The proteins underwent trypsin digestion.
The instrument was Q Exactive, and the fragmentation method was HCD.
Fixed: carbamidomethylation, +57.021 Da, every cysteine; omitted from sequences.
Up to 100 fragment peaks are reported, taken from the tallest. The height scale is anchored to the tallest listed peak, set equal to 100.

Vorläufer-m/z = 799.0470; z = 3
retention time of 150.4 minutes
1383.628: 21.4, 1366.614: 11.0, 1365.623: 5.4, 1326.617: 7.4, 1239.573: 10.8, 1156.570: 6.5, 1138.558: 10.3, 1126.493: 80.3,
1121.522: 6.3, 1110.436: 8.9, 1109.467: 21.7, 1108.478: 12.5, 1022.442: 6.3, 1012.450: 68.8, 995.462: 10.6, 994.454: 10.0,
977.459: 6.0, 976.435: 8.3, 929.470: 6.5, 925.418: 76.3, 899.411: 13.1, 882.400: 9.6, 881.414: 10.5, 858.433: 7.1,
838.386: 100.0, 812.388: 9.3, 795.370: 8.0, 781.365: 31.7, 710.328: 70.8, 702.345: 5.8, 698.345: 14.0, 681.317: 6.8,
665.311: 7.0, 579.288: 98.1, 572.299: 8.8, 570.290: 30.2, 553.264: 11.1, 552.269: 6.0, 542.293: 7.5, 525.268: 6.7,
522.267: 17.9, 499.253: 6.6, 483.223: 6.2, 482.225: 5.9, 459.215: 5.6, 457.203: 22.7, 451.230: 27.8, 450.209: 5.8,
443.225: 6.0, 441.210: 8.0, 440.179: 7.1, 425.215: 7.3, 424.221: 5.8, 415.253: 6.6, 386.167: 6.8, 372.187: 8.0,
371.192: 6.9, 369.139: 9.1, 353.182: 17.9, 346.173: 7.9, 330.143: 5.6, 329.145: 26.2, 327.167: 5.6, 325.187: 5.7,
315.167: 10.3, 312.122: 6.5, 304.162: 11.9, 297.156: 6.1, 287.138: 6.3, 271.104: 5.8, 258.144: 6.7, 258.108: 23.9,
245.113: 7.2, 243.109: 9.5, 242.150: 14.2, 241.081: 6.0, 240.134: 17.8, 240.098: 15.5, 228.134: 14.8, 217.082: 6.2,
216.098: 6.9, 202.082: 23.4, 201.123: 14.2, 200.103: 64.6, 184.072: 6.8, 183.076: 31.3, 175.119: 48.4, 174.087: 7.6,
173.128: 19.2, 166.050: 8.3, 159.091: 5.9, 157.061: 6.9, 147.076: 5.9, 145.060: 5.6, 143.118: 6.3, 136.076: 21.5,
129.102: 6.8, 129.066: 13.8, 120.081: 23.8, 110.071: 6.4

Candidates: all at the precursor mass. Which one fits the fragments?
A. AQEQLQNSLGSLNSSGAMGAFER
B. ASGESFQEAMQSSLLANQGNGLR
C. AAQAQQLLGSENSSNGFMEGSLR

A, peptide AQEQLQNSLGSLNSSGAMGAFER.

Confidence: firm
Peak annotations: 120.081 (imm. F), 129.066 (internal-GA), 145.060 (internal-GS), 173.128 (internal-SL-CO), 174.087 (internal-NS-CO), 175.119 (y1), 183.076 (b2-NH3), 184.072 (internal-NS-H2O), 200.103 (b2), 201.123 (internal-SL), 202.082 (internal-NS), 216.098 (internal-SGA), 228.134 (internal-LN), 240.098 (internal-QE-H2O), 240.134 (internal-SLG-H2O), 242.150 (internal-QL), 243.109 (internal-QN), 258.108 (internal-QE), 258.144 (internal-SLG), 287.138 (y2-NH3), 297.156 (internal-NSL-H2O), 304.162 (y2), 312.122 (b3-NH3), 315.167 (internal-NSL), 329.145 (b3), 330.143 (internal-QNS), 353.182 (internal-EQL-H2O), 371.192 (internal-EQL), 372.187 (internal-NSLG), 386.167 (internal-QEQ), 440.179 (b4-NH3), 443.225 (internal-LQNS), 451.230 (y3), 457.203 (b4), 499.253 (internal-QEQL), 522.267 (y4), 542.293 (a5), 553.264 (b5-NH3), 570.290 (b5), 579.288 (y5), 681.317 (b6-NH3), 698.345 (b6), 710.328 (y6), 781.365 (y7), 795.370 (b7-NH3), 812.388 (b7), 838.386 (y8), 881.414 (b8-H2O), 882.400 (b8-NH3), 925.418 (y9), 1012.450 (y10), 1108.478 (y11-H2O), 1109.467 (y11-NH3), 1126.493 (y11), 1239.573 (y12), 1326.617 (y13), 1365.623 (y14-H2O), 1366.614 (y14-NH3), 1383.628 (y14)